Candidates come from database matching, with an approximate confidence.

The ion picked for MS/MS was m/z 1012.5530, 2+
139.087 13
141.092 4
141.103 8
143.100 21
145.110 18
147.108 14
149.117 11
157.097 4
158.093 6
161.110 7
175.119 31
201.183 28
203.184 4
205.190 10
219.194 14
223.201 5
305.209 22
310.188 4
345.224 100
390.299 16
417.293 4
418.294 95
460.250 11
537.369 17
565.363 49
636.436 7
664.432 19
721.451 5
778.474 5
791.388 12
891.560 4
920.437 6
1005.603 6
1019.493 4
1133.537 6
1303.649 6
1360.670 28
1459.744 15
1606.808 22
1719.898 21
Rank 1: [+304.2054]-LFVGGLNVETTEDGLR
Match confidence: 99%
Other possibilities: none
Formula: C82[13C]7H146N23[15N]O29
Error: +1.1 ppm
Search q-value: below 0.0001
Organism: Acanthochromis polyacanthus
Ions assigned: 157.097 (internal VG) | 158.093 (y1-NH3) | 175.119 (y1) | 345.224 (y3) | 390.299 (a1) | 418.294 (b1) | 460.250 (y4) | 537.369 (a2) | 565.363 (b2) | 636.436 (a3) | 664.432 (b3) | 721.451 (b4) | 778.474 (b5) | 791.388 (y7) | 891.560 (b6) | 920.437 (y8) | 1005.603 (b7) | 1019.493 (y9) | 1133.537 (y10) | 1303.649 (y12) | 1360.670 (y13) | 1459.744 (y14) | 1606.808 (y15)

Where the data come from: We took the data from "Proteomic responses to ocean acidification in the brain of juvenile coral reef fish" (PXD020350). Material from Acanthochromis polyacanthus was analysed. Sample conditions: material: whole brain; time: juvenile, 5 weeks old; extract: protein, tryptic peptides, SCX fractionated; mixed channels: control and elevated CO2 (short-term, long-term, inter-generational) for sensitive and tolerant parental phenotypes. Enzyme: trypsin. Spectra from Q Exactive HF.